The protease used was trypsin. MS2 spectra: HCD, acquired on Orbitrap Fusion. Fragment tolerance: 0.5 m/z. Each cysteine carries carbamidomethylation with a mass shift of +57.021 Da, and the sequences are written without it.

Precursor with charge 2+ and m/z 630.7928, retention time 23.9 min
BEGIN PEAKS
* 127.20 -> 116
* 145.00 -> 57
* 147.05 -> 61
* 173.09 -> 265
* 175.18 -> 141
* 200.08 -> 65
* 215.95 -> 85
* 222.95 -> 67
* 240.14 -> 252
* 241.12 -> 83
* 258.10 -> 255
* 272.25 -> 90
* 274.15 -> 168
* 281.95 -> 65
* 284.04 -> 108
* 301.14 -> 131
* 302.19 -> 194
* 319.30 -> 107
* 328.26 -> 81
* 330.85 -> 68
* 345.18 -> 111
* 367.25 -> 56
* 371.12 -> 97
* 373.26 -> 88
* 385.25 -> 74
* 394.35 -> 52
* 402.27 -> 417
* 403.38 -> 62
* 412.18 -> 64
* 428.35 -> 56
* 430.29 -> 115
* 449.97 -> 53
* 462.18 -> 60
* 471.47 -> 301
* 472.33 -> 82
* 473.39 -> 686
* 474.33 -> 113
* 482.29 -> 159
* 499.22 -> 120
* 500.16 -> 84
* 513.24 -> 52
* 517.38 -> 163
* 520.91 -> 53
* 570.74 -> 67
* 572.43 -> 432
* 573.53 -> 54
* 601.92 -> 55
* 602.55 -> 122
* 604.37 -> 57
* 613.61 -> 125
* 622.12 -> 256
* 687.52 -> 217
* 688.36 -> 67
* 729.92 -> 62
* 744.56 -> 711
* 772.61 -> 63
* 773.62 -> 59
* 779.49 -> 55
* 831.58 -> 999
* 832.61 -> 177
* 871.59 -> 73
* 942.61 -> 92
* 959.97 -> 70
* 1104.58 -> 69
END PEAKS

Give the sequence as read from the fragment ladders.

Precursor m/z 630.7928 at 2+ works out to 1259.571 Da neutral mass.

y series, read from the C-terminus, starting from water plus a proton (19.018):
y1 175.18: +156.16 = R
y3 345.18: +170.00 = perhaps A + V, or G + L/I (order unknown)
y4 402.27: +57.09 = G
y5 473.39: +71.12 = A
y6 572.43: +99.04 = V
y7 687.52: +115.09 = D
y8 744.56: +57.04 = G
y9 831.58: +87.02 = S
The whole peptide (MH+) lies 429.00 above the last y ion, matching an open gap

Start at 1.007 (a proton) and follow the b series from the N-terminus:
b2 173.09: +172.08 = perhaps A + T, or D + G (order unknown)
b3 302.19: +129.10 = E
b4 430.29: +128.10 = K/Q
b5 517.38: +87.09 = S

Putting the steps together: [172.08 Da]E(K/Q)SGDVAG[170.00 Da]R. This is not a full sequence.

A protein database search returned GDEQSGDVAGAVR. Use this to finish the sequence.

- GD: calculated 172.048, observed 172.08
- AV: calculated 170.106, observed 170.00
Whole peptide: calculated 1259.574 Da, measured 1259.571.

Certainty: almost certain, 99%
Assignments:
ion	m/z
a2	145.00
b2	173.09
y1	175.18
a3 or y2	274.15
b3-H2O	284.04
b3	302.19
y3-NH3	328.26
y3	345.18
y4-NH3	385.25
y4	402.27
y4 isotope	403.38
b4-H2O	412.18
b4	430.29
y10-H2O++	471.47
y5	473.39
y5 isotope	474.33
b5-H2O	499.22
b5	517.38
y6	572.43
y6 isotope	573.53
y12++	602.55
prec-H2O++	622.12
y7	687.52
y7 isotope	688.36
y8	744.56
y9	831.58
y9 isotope	832.61
y10-NH3	942.61